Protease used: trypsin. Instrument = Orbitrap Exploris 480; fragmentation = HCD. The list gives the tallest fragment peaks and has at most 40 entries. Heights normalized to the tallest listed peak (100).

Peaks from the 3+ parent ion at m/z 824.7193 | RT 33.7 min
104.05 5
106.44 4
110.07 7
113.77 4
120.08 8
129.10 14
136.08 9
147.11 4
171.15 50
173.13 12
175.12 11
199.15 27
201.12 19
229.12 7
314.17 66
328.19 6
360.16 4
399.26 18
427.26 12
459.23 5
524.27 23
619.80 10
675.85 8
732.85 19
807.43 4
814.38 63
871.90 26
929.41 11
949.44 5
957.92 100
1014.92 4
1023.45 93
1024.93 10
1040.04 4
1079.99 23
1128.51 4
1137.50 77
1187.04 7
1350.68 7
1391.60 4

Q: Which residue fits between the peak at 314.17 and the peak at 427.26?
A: Gap: 113.09 | Match: leucine or isoleucine (L/I) | Residue mass: 113.08

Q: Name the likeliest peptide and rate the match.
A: VVDIMGDDYPELRENSDFMAR - very strong

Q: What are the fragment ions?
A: y_1 at 175.12; y_4 at 524.27; y_10++ at 619.80; y_12++ at 732.85; y_13++ at 814.38; y_14++ at 871.90; y_15++ at 929.41; y_16++ at 957.92; y_17++ at 1023.45; y_18++ at 1079.99; y_19++ at 1137.50; y_20++ at 1187.04; b_2 at 199.15; b_3 at 314.17; b_4 at 427.26; y_17-NH3++ at 1014.92; a_2 at 171.15; a_4 at 399.26; DI-CO internal at 201.12; DI internal at 229.12; VDI internal at 328.19; DIM internal at 360.16; VDIM internal at 459.23; immonium M at 104.05; immonium F at 120.08; immonium Y at 136.08

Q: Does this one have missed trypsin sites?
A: Count: 1. Location: after R13.

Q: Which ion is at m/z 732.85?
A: Peak m/z 732.85 -> y_12++: the last 12 residues (PELRENSDFMAR), charge 2+.

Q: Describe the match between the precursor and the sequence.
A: Calculation gives m/z 824.7105, hence an error of +10.7 ppm.